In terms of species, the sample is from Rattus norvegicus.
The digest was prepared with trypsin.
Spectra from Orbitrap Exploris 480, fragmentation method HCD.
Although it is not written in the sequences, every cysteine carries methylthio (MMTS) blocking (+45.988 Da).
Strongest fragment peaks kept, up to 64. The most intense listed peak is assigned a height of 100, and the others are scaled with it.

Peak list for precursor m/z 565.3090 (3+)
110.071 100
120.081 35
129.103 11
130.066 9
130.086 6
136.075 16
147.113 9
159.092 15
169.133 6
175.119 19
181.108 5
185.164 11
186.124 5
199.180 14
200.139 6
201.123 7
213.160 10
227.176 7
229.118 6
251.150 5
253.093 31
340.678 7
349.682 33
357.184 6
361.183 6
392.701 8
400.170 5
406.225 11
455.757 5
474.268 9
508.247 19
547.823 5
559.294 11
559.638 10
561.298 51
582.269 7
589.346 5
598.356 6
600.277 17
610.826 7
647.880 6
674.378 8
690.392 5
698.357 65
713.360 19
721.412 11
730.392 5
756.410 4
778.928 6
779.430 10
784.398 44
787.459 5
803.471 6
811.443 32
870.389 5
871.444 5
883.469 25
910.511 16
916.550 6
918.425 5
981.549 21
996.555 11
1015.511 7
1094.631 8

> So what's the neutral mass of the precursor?
Mass (neutral) 1692.905 Da, computed as (m/z − 1.00728) × 3.

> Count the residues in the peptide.
Number of residues: 15.

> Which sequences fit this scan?
HDFSLLAVLHSIGER
Match probability: 99%

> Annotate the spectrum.
y1 175.119; y3 361.183; y4 474.268; y5 561.298; y6 698.357; y6(2+) 349.682; y7 811.443; y7(2+) 406.225; y8 910.511; y8(2+) 455.757; y9 981.549; y10 1094.631; y10(2+) 547.823; y12(2+) 647.880; y13(2+) 721.412; y14(2+) 778.928; b2 253.093; b5 600.277; b6 713.360; b6(2+) 357.184; b7 784.398; b7(2+) 392.701; b8 883.469; b9 996.555; b11(2+) 610.826; y6-18(2+) 340.678; b5-18 582.269; internal VL-28 185.164; internal LL-28 199.180; internal SL 201.123; internal VL 213.160; internal LL 227.176; internal LH 251.150; immonium H 110.071; immonium F 120.081; y14(2+)+i 779.430